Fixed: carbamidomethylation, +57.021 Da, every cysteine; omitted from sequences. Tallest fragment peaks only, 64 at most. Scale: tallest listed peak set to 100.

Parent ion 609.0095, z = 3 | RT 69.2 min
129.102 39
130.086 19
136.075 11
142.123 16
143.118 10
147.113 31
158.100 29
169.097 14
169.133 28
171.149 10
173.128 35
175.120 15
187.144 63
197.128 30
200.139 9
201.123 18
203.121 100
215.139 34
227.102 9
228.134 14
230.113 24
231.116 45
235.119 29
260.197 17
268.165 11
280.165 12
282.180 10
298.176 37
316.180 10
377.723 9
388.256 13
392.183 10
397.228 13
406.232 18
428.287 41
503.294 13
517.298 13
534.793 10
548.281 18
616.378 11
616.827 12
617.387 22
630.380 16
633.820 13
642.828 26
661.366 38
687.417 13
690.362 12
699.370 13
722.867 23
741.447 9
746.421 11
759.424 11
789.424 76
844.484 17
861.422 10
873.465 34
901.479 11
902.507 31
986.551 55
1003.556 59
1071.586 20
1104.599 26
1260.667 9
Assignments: 147.113 y1 +K, 260.197 y2 +L, 428.287 y4 +PA, 741.447 y7 +AEL, 901.479 y8 +C, 1071.586 y10 +GL, 661.366 y12++ +LH, 746.421 y14++ +AV, 844.484 y16++ +PV, 235.119 b2 +HP, 377.723 b7++, 406.232 b8++ +G, 642.828 b12++, 699.370 b13++ +L, 129.102 y1-H2O, 130.086 y1-NH3, 316.180 b3-H2O, 397.228 b8-H2O++, 633.820 b12-H2O++, 690.362 b13-H2O++, 268.165 int(PVA), 282.180 int(LPA)
Match: HPVAVLHGLCAELPALK 99%
PTMs: only the fixed ones
Elemental formula: C83H137N23O21S
Monoisotopic mass: 1824.0080 Da
Precursor error: -0.7 ppm
Matched intensity: 28%
Bonds covered: 12 of 16
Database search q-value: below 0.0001
Protein match: Uncharacterized protein (MXAN_0584, Q1DES1)
Protein positions: 255-271
Precursor neutral mass: 1824.007 Da
Order not fixed by the main ion series: A4-V5, L6-H7, A11-E12, P14-A15

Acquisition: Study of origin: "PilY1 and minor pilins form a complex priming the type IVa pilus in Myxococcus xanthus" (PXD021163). The sample comes from Myxococcus xanthus DK 1622. Recorded for this sample: strain: DK1622 derivative. Cleaved with trypsin. Acquired on Q Exactive.